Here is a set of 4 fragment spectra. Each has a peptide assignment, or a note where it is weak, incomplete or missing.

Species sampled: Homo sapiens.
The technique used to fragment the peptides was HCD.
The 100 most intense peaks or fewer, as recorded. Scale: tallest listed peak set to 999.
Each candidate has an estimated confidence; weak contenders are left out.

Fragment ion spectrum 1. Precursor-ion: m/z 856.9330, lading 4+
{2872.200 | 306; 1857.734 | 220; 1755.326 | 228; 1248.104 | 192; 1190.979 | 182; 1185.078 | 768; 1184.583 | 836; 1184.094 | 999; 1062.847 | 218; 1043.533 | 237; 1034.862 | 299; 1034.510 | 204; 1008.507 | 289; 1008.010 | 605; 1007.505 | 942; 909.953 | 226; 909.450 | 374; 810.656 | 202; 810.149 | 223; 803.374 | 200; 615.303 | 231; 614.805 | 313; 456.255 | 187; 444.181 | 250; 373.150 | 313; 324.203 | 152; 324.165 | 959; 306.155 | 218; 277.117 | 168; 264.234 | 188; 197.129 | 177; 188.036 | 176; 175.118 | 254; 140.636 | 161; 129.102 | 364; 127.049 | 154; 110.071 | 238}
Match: SVHWYQQKPGQAPVLVVYDDSDRPSGIPER selected as M+1
Certainty: 0.90
Protein match: Immunoglobulin lambda variable 3-21 (IGLV3-21, P80748)
Peaks accounted for: {"1184.094": "y22++", "324.165": "b3", "1007.505": "y18++", "1008.010": "y18++ isotope", "909.450": "y16++", "1008.507": "y18++ 2nd isotope", "175.118": "y1", "110.071": "immonium H", "909.953": "y16++ isotope", "810.149": "y28++++", "306.155": "b3-H2O", "1034.510": "y19-NH3++", "803.374": "y14++", "1248.104": "b22-H2O++", "456.255": "y8++", "197.129": "int PV"}

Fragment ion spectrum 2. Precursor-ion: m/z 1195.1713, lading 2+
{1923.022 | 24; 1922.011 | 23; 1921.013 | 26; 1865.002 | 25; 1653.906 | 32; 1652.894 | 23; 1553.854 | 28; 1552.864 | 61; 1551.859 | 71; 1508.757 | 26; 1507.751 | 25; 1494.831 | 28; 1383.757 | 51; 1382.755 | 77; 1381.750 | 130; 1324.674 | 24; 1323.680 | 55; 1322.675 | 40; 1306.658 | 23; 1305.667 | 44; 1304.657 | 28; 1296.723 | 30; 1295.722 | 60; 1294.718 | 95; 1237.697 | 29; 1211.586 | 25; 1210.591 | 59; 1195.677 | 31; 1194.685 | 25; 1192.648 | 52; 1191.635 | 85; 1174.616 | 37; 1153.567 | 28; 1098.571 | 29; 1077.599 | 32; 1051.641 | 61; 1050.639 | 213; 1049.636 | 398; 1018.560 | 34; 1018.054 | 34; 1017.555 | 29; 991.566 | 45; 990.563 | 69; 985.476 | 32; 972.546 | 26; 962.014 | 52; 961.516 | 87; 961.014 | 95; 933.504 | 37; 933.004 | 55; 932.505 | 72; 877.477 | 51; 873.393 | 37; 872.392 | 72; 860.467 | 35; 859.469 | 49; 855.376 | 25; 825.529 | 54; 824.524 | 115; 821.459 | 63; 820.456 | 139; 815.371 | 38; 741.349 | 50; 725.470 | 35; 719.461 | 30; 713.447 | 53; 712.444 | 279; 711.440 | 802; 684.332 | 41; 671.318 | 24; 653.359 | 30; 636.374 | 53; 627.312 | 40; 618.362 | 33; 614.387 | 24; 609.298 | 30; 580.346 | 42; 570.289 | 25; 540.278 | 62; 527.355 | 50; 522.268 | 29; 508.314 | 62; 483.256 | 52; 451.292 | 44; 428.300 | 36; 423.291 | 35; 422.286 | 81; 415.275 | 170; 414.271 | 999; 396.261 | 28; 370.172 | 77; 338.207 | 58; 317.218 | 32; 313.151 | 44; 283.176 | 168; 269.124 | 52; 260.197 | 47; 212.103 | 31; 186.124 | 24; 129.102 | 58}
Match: QILLGPNTGLSGGMPGALPSLPGKI selected as M+1
Certainty: 0.75
Lower-ranked matches: Q(deam)ILLGPNTGLSGGMPGALPSLPGKI - 0.10
Protein match: Mitochondrial import receptor subunit TOM22 homolog (TOMM22, Q9NS69)
Peaks accounted for (first sequence): {"414.271": "y4", "711.440": "y7", "1049.636": "y11", "712.444": "y7 isotope", "1050.639": "y11 isotope", "415.275": "y4 isotope", "283.176": "int PGK", "820.456": "b8-NH3", "1381.750": "y15", "824.524": "y8", "961.014": "y21++", "1294.718": "y14", "961.516": "y21++ isotope", "1191.635": "b13-NH3", "370.172": "int GPNT", "1382.755": "y15 isotope", "932.505": "y20++", "1551.859": "y17", "990.563": "b10-NH3", "821.459": "b8-NH3 isotope", "508.314": "b5-NH3", "1051.641": "y11 2nd isotope", "1552.864": "y17 isotope", "1295.722": "y14 isotope", "338.207": "b3-NH3", "933.004": "y20++ isotope", "1323.680": "b14-NH3 isotope", "825.529": "y8 isotope", "713.447": "y7 2nd isotope", "962.014": "y21++ 2nd isotope", "483.256": "int PNTGL", "1192.648": "b13-NH3 isotope", "269.124": "int GPN", "1383.757": "y15 2nd isotope", "877.477": "b9-NH3", "527.355": "y5", "260.197": "y2", "991.566": "b10-NH3 isotope", "313.151": "int PNT", "451.292": "b4-NH3", "580.346": "int PSLPGK", "1322.675": "b14-NH3", "933.504": "y20++ 2nd isotope", "1018.560": "y22++ 2nd isotope", "1018.054": "y22++ isotope", "317.218": "y3", "1653.906": "y18 isotope", "1077.599": "b11-NH3", "212.103": "int PN", "1296.723": "y14 2nd isotope", "1017.555": "y22++", "1237.697": "y13", "396.261": "y4-H2O", "1553.854": "y17 2nd isotope", "1494.831": "y16", "1921.013": "y21", "570.289": "int PNTGLS", "614.387": "y6", "1923.022": "y21 2nd isotope", "1324.674": "b14-NH3 2nd isotope", "186.124": "int GK", "1922.011": "y21 isotope", "1652.894": "y18"}

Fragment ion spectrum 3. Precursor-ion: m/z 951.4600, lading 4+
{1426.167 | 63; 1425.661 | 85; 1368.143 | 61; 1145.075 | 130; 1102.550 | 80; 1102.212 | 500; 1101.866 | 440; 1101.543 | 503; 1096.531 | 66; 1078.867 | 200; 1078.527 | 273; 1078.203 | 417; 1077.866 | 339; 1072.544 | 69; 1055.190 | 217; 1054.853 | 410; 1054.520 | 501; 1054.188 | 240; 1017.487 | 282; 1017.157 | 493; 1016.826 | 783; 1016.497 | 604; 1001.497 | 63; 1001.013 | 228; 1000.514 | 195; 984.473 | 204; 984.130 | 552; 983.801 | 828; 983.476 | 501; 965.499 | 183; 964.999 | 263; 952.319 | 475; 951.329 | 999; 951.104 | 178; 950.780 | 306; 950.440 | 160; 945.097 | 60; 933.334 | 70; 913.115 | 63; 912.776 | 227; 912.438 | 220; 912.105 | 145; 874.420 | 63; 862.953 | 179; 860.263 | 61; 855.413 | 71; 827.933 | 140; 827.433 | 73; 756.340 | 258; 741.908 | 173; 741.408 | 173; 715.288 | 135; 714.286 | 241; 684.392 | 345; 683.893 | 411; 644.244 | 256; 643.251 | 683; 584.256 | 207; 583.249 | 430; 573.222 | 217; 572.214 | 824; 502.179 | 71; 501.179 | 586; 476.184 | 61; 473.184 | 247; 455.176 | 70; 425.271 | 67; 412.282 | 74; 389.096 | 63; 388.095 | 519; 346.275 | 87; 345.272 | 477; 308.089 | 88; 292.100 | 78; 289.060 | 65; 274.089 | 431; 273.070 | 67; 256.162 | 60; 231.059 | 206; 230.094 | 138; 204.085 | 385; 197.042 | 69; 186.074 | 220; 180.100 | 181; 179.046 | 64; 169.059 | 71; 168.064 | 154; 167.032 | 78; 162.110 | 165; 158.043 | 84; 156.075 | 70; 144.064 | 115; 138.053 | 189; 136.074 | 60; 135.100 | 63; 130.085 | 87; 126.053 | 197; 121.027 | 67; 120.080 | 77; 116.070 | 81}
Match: (ac)-DDDIAALVVDNGSGMC(cam)KAGFAGDDAPRAVFPSIVGRP
Certainty: 0.99
Protein match: Actin, cytoplasmic 1 (ACTB, P60709)
Peaks accounted for: {"572.214": "b5", "1016.826": "y30+++ isotope", "643.251": "b6", "1016.497": "y30+++", "501.179": "b4", "388.095": "b3", "1101.543": "y33+++", "983.476": "y29+++", "1054.520": "y31+++ isotope", "1017.157": "y30+++ 2nd isotope", "1078.203": "y32+++ isotope", "683.893": "y13++", "1054.853": "y31+++ 2nd isotope", "684.392": "y13++ isotope", "1077.866": "y32+++", "1017.487": "y30+++ 3rd isotope", "964.999": "y19++", "756.340": "b7", "473.184": "a4", "1054.188": "y31+++", "1001.013": "y20++ isotope", "912.776": "y27+++ 2nd isotope", "912.438": "y27+++ isotope", "573.222": "b5 isotope", "1055.190": "y31+++ 3rd isotope", "231.059": "int DD", "1000.514": "y20++", "965.499": "y19++ isotope", "862.953": "y17++", "741.408": "y14++", "741.908": "y14++ isotope", "912.105": "y27+++", "827.933": "y16++ isotope", "158.043": "b1", "116.070": "y1", "120.080": "immonium F", "827.433": "y16++", "502.179": "b4 isotope", "273.070": "b2", "913.115": "y27+++ 3rd isotope", "389.096": "b3 isotope", "256.162": "int IAA"}

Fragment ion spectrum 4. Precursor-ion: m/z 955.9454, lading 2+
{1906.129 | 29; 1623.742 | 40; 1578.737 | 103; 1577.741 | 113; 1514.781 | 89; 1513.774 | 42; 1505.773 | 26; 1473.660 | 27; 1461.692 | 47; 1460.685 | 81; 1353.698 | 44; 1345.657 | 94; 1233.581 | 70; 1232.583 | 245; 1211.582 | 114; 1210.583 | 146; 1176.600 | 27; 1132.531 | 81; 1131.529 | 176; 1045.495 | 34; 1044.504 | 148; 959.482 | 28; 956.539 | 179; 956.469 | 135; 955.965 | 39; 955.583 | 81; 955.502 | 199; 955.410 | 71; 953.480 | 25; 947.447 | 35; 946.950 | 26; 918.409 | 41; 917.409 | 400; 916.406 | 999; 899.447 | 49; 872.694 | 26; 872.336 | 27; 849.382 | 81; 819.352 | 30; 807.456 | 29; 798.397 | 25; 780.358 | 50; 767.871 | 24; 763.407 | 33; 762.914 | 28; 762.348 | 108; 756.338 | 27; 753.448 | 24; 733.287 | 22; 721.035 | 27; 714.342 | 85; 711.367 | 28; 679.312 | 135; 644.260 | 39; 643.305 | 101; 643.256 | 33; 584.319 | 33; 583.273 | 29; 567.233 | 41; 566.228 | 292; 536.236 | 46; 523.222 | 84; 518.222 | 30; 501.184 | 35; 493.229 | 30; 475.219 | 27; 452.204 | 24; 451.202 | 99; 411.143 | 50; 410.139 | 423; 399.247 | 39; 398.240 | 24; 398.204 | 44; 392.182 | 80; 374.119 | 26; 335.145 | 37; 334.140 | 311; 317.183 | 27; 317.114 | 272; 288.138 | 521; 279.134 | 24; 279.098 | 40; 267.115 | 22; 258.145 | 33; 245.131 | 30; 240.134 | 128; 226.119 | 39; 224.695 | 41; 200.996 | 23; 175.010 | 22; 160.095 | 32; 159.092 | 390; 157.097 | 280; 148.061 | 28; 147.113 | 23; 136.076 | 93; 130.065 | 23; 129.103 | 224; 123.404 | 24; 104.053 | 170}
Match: (carb)-IMYDLTSKPPGTTEWE
Certainty: 0.99
Protein match: GMP synthase [glutamine-hydrolyzing] (GMPS, P49915)
Peaks accounted for: {"916.406": "y8", "288.138": "b2", "410.139": "int MYD", "917.409": "y8 isotope", "159.092": "immonium W", "334.140": "y2", "566.228": "b4", "157.097": "b1", "1232.583": "y11", "129.103": "a1", "1131.529": "y10", "104.053": "immonium M", "1044.504": "y9", "679.312": "b5", "1577.741": "b14", "762.348": "b6-H2O", "1578.737": "b14 isotope", "451.202": "b3", "1345.657": "y12", "136.076": "immonium Y", "523.222": "int MYDL", "1132.531": "y10 isotope", "1460.685": "y13", "849.382": "b7-H2O", "392.182": "int YDL", "1233.581": "y11 isotope", "780.358": "b6", "411.143": "int MYD isotope", "1461.692": "y13 isotope", "918.409": "y8 2nd isotope", "567.233": "b4 isotope", "279.098": "int YD", "1623.742": "y14", "335.145": "y2 isotope", "947.447": "precursor-NH3++", "160.095": "immonium W isotope", "493.229": "int YDLT", "819.352": "y7", "518.222": "int TTEW", "583.273": "int PPGTTE", "148.061": "y1", "317.183": "int TSK", "946.950": "precursor-H2O++", "452.204": "b3 isotope"}